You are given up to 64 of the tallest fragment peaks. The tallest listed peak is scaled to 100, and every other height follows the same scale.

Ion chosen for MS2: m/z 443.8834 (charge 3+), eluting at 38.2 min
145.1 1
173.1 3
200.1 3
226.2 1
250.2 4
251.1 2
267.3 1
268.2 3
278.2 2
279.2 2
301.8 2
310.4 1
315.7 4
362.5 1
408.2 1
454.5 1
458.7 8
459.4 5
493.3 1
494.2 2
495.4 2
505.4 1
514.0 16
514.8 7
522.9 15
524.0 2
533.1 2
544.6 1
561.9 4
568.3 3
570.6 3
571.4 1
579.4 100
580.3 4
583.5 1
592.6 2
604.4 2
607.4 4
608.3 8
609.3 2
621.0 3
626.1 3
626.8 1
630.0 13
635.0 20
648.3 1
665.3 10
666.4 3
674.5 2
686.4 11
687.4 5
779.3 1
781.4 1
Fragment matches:
| m/z | ion |
|---|---|
| 173.1 | b2 |
| 268.2 | b3-18 |
| 458.7 | y7^2 |
| 514.0 | y8-18^2 or y8-17^2 |
| 522.9 | y8^2 |
| 568.3 | y4 |
| 579.4 | y9^2 |
| 630.0 | y10^2 |
| 665.3 | y5 or b6 |
First choice: ATLQHNPC[+57.0215]FNK
Conf.: secure
Chemical formula: C57H88N18O17S
Calculated monoisotopic mass: 1328.6296 Da
Intensity explained: 56%
Cleavages seen: 5 of 10
Protein match: MotA/TolQ/ExbB proton channel domain-containing protein (B9G79_12880, A0A1Z3NDG7)
Protein positions: 123-133
Observed mass: 1328.628 Da

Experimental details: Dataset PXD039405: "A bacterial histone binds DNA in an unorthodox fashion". Conditions of this sample: organism: Bdellovibrio bacteriovorus; material: cells; extract: sucrose gradient top fraction (soluble cytosolic proteins); method: LTQ Orbitrap Velos, CID, 120 min stepped gradient. The digest was prepared with trypsin. Fragmentation method: CID. The fragment scans are low resolution (about ±0.5 m/z).